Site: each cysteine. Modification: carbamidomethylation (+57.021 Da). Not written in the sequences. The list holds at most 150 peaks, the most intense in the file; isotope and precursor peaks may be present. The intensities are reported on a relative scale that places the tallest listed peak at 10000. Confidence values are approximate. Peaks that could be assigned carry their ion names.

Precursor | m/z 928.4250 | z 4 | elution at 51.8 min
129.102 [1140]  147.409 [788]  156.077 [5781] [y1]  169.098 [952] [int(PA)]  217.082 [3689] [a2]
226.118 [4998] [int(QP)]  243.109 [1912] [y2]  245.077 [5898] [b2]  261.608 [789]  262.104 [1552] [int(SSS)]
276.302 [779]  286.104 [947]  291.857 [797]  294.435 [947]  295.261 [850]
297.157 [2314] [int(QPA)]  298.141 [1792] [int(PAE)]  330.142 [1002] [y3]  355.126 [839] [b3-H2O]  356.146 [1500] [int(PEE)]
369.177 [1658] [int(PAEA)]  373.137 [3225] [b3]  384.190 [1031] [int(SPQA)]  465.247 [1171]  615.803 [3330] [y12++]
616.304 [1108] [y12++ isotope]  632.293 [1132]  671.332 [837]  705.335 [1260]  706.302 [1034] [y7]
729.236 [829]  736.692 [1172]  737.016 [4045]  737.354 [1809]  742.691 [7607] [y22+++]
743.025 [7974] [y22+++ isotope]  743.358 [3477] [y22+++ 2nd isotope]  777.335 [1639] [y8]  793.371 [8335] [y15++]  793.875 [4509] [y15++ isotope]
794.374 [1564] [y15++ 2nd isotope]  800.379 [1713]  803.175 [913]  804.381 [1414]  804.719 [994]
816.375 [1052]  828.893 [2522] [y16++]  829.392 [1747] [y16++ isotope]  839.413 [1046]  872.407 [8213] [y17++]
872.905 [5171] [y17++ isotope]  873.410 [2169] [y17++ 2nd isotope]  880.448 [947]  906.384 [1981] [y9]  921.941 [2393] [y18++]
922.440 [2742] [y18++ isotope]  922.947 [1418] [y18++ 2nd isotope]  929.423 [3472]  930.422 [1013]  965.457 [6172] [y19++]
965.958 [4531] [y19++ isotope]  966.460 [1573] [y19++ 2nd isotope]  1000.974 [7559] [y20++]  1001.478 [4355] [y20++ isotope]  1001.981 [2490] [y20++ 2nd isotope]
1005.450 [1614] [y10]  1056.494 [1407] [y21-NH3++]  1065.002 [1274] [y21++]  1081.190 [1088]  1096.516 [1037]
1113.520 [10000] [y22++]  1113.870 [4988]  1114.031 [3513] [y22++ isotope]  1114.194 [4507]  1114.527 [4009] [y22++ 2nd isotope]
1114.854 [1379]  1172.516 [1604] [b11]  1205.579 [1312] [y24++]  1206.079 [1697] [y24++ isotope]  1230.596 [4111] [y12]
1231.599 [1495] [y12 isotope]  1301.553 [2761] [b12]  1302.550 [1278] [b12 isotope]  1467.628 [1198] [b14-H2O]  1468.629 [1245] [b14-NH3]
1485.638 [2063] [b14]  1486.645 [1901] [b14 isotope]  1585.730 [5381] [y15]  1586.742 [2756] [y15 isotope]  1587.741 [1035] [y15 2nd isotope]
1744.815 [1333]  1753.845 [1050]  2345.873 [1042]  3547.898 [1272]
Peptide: DEQPAEAKTSDEPSPQASVSAPEEPKVEATTSSSSH
Match confidence: near certain
Next best: nothing close
Mods: none; Formula: C152H240N42O66; Monoisotopic mass: 3709.6715 Da; Explained intensity: 79%; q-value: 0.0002; Organism: Trichoplusia ni; Order taken from the database: D1-E2, P4-D11, P13-S14, P22-E24, P25-K26, T30-S33

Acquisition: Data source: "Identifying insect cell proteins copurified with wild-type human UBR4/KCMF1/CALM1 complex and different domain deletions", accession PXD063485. Source organism: Trichoplusia ni. Experimental condition: strain: High Five cells; material: purified recombinant human UBR4/KCMF1/CALM1 complex with copurified insect proteins; extract: HisTrap affinity and size-exclusion purification. The sample was digested using Asp-N. Fragment spectra were generated by HCD and measured on Orbitrap Exploris 480.